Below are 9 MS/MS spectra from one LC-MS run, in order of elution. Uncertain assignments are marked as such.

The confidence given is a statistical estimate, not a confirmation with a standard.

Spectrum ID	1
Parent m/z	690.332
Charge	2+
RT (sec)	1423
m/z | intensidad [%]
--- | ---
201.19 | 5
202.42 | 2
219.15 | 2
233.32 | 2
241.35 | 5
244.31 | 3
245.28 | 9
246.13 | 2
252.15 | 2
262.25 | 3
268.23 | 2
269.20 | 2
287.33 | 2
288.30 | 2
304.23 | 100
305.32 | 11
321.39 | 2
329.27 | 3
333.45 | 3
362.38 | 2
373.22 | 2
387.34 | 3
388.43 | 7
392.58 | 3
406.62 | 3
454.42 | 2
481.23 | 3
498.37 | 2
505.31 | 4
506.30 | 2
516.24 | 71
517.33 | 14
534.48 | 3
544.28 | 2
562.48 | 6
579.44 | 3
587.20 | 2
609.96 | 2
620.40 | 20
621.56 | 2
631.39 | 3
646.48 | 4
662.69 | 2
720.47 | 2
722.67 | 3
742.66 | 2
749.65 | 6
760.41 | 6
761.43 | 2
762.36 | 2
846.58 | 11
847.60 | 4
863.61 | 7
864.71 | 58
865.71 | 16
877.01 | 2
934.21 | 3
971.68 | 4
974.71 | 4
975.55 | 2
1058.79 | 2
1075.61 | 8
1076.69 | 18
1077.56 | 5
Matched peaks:
ion	m/z
y2	304.23
y4-H2O	498.37
b2	505.31
y4	516.24
y4 isotope	517.33
b3	620.40
b3 isotope	621.56
y5	631.39
b4	749.65
y6	760.41
y6 isotope	761.43
b5-H2O	846.58
b5-H2O isotope	847.60
b5	864.71
b5 isotope	865.71
b7	1076.69
b7 isotope	1077.56
Best candidate: [iTRAQ8plex]-TVDEDPDER
Match confidence: firm
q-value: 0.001

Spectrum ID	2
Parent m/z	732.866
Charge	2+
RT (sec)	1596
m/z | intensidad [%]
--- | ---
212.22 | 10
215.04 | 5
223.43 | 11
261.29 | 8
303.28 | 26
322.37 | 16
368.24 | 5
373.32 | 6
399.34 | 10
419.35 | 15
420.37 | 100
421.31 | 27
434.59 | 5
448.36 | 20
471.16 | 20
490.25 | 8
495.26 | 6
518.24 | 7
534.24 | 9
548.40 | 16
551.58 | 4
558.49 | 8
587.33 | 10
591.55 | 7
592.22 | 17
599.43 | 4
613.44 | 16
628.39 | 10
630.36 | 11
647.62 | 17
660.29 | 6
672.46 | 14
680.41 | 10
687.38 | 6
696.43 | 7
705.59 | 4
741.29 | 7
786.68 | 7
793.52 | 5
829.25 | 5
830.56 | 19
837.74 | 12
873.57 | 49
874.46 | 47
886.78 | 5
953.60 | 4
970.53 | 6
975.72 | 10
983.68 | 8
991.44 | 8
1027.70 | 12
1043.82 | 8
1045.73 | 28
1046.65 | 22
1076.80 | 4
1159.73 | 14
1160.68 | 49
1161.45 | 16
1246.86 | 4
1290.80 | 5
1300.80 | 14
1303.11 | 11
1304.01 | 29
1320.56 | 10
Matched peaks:
ion	m/z
b1	420.37
b1 isotope	421.31
y5-NH3	558.49
b3	592.22
y6	672.46
y7	786.68
b5	793.52
y8	873.57
y9-H2O	970.53
b7	991.44
y10	1045.73
y10 isotope	1046.65
a8	1076.80
b10	1290.80
Best candidate: [iTRAQ8plex]-DGDSNPTLGER
Match confidence: firm
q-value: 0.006

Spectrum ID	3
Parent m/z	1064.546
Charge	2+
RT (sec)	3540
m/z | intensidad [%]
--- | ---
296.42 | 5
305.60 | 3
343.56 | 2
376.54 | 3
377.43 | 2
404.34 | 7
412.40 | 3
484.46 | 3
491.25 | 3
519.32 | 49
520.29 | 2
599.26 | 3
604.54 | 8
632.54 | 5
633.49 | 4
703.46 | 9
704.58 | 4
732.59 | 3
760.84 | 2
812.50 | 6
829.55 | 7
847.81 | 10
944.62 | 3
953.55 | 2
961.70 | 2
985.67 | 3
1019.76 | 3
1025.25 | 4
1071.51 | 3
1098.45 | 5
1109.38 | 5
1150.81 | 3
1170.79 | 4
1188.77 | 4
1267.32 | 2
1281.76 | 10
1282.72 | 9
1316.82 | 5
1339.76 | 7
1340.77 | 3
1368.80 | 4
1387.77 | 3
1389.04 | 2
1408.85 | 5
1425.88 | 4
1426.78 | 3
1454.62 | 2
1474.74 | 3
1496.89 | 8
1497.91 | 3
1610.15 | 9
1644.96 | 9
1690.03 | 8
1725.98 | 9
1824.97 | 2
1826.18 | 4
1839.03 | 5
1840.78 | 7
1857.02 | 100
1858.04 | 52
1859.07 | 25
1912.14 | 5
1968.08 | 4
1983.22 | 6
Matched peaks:
ion	m/z
a1	376.54
b1	404.34
y4	484.46
b2	519.32
b2 isotope	520.29
a3	604.54
b3	632.54
b4	703.46
b4 isotope	704.58
a5	732.59
y8	812.50
b6-H2O	829.55
b6	847.81
b7	944.62
b9-NH3	1170.79
y12	1281.76
y12 isotope	1282.72
b10	1316.82
y13	1368.80
b11	1387.77
y14-NH3	1408.85
y14	1425.88
y14 isotope	1426.78
b12	1474.74
y15	1496.89
y15 isotope	1497.91
y16	1610.15
b14	1644.96
b16-H2O	1839.03
b16	1857.02
b16 isotope	1858.04
Best candidate: [iTRAQ8plex]-VDLAGSPDQEASGLPDPR
Match confidence: firm
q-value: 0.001

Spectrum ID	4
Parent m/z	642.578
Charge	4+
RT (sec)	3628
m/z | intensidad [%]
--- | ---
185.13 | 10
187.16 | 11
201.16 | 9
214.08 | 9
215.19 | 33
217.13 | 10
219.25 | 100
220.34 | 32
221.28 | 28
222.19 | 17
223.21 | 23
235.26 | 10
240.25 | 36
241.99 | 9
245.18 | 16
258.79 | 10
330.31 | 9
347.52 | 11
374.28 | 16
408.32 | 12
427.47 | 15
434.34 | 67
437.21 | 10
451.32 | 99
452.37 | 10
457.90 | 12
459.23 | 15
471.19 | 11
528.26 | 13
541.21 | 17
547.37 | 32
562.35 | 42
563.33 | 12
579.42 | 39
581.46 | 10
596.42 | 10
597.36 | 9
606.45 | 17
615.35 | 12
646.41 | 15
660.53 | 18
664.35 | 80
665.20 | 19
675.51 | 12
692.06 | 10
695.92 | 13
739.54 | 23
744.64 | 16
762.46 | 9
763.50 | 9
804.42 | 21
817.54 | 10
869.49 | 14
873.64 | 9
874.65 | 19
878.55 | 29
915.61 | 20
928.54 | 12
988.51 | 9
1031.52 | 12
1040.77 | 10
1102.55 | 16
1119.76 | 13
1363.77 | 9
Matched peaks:
ion	m/z
b1	434.34
y1	451.32
y1 isotope	452.37
b2	547.37
y2-NH3	562.35
y2-NH3 isotope	563.33
y2	579.42
y9^2+	660.53
y10^2+	695.92
b5	804.42
b6-H2O	915.61
Best candidate: [iTRAQ8plex]-ELGSLEEDANPDEEGVQK[iTRAQ8plex]
Match confidence: good
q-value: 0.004

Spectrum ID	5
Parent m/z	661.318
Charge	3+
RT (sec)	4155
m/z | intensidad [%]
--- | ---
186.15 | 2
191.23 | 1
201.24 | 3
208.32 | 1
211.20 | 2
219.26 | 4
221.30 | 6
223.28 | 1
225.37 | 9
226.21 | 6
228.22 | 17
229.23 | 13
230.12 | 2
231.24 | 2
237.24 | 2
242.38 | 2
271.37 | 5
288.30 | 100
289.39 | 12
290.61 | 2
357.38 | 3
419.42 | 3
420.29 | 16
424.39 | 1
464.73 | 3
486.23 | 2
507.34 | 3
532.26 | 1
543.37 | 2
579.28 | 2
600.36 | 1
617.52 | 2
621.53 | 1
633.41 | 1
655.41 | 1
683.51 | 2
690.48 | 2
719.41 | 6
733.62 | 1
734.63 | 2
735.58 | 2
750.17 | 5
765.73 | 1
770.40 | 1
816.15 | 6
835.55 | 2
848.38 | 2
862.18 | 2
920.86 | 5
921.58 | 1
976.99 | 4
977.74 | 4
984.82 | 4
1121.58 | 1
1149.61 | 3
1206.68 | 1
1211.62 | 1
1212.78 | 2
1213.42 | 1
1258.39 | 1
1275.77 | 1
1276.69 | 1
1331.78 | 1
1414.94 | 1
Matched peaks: no ion series assigned
Best candidate: not identified

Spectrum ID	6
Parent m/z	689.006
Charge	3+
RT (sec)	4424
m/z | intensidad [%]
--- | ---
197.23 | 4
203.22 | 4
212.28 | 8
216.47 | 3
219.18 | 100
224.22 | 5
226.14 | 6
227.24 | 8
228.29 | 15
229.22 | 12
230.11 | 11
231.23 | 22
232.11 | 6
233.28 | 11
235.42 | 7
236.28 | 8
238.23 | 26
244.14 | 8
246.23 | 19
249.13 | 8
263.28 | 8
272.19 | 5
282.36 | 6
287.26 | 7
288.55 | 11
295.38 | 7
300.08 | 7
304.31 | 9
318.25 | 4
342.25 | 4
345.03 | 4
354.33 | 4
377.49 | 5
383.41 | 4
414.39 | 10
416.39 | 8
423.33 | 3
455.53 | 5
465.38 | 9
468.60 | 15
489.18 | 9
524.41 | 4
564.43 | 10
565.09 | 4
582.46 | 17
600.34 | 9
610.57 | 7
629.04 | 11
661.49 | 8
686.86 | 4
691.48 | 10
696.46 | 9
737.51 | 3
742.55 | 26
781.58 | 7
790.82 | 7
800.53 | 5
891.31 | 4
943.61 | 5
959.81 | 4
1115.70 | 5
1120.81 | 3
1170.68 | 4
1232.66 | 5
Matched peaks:
ion	m/z
y2	219.18
b2	489.18
y5-H2O	564.43
y5	582.46
b9^2+	629.04
b4	691.48
y6	696.46
b11^2+	742.55
Best candidate: [iTRAQ8plex]-AISDELDHALNDM[Oxidation]TSI
Match confidence: good
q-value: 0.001

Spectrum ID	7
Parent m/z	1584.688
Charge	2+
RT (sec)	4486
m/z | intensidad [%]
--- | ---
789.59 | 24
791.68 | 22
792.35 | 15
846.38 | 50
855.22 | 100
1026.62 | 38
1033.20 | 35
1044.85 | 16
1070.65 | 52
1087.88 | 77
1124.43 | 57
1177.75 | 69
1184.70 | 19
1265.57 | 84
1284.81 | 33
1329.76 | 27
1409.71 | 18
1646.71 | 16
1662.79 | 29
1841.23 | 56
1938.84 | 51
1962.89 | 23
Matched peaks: no ion series assigned
Best candidate: unassigned

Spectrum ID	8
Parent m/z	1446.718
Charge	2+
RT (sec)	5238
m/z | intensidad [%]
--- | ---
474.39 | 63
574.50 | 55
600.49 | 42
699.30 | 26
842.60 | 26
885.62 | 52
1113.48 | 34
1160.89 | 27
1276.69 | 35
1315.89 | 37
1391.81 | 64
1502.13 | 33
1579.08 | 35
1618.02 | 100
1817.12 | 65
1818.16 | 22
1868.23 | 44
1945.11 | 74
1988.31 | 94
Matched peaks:
ion	m/z
y4	474.39
a2	600.49
a3	699.30
b4	842.60
y8	885.62
b8	1276.69
y12	1315.89
b9	1391.81
y14	1502.13
y17	1817.12
y17 isotope	1818.16
Best candidate: [iTRAQ8plex]-C[Carbamidomethyl]YVDM[Oxidation]STVDADTVTELAQVIVSR
Match confidence: good
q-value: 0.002

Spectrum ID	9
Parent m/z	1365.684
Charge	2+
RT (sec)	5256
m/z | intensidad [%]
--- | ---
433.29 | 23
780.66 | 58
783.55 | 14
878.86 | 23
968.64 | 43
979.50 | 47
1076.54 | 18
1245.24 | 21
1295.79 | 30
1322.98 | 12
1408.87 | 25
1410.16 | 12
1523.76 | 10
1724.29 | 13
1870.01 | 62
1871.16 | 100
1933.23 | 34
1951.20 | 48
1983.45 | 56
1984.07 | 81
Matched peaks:
ion	m/z
b2	433.29
b6	878.86
y10	1295.79
b10	1322.98
y11	1408.87
y12	1523.76
y14	1724.29
b14	1870.01
b15	1983.45
Best candidate: [iTRAQ8plex]-GAFSNPESLDLYRDIPELQDF
Match confidence: good
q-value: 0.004

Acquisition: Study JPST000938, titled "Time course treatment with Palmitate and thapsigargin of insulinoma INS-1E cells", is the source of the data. The sample material stems from Rattus rattus. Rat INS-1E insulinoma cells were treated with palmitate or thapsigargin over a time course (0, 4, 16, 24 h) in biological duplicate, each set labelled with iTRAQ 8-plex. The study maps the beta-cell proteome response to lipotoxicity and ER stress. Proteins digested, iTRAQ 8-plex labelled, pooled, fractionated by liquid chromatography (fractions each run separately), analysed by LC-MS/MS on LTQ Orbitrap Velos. Experimental condition: material: INS-1E insulinoma cells; strain: INS-1E. Protease: trypsin. Precursors were fragmented using CID; instrument: LTQ Orbitrap Velos. Fragment m/z values are accurate only to about 0.5.